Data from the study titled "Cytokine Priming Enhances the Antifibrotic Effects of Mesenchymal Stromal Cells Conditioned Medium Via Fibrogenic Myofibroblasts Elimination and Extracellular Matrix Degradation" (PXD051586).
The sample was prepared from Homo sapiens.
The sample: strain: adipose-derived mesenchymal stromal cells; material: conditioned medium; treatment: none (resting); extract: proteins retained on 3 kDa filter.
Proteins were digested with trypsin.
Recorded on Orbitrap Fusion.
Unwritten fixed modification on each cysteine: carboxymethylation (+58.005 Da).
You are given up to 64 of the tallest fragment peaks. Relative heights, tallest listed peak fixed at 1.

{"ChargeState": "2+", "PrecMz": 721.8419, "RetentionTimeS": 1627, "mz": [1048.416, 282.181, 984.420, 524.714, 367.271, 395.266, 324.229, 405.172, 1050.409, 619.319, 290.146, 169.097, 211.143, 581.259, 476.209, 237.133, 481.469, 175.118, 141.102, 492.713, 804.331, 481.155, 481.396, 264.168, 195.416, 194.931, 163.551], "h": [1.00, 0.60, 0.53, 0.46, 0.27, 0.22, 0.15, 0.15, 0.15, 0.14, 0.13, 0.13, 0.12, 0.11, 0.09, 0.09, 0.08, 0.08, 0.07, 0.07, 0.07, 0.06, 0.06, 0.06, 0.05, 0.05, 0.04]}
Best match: APLIPM(+15.99)EHCTTR, probability 90%
Modifications: oxidation on M6
Chemical formula: C60H99N17O20S2
Monoisotopic mass: 1441.6694 Da
Precursor error: -0.1 ppm
Matched intensity: 78%
Bond coverage: 5 of 11
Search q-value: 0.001
Protein match: SPARC (SPARC, P09486)
Protein positions: 257-268
Taxon: Homo sapiens
Measured neutral mass: 1441.669 Da
Identified fragments: 175.118 (y1 +R) | 804.331 (y6) | 1048.416 (y8 +PM(+15.99)) | 524.714 (y8^2) | 581.259 (y9^2 +I) | 169.097 (b2 +AP) | 282.181 (b3 +L) | 395.266 (b4 +I) | 984.420 (y8-CH4SO) | 492.713 (y8-CH4SO^2) | 264.168 (b3-H2O) | 141.102 (a2) | 367.271 (a4) | 211.143 (internal PL) | 324.229 (internal PLI)